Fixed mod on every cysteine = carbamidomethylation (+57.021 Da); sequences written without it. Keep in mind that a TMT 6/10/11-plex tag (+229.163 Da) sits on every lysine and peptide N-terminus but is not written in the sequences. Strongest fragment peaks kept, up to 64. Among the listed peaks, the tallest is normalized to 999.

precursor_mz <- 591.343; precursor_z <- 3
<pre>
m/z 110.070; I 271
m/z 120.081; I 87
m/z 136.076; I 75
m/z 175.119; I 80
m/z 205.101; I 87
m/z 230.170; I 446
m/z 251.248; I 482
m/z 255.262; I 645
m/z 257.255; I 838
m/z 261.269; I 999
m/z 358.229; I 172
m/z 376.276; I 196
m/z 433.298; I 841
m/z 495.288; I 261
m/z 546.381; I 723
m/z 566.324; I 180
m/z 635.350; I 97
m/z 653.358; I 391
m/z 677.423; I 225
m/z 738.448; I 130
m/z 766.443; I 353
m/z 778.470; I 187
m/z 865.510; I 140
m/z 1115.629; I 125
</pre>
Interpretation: QHASLVETMLGK 99%
Modifications: only the fixed ones
Chemical formula: C72[13C]8H136N18[15N]2O22S
Neutral mass: 1771.007 Da
Fragment ions:
376.276 y1
433.298 y2
546.381 y3
677.423 y4
778.470 y5
358.229 b1
495.288 b2
566.324 b3
653.358 b4
766.443 b5
865.510 b6
635.350 b4-H2O
738.448 a5
110.070 immonium H
230.170 intact tag

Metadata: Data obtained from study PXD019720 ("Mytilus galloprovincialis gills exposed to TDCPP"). Sample source (organism): Mytilus galloprovincialis. Proteolysis: trypsin. Acquisition instrument: LTQ Orbitrap Elite.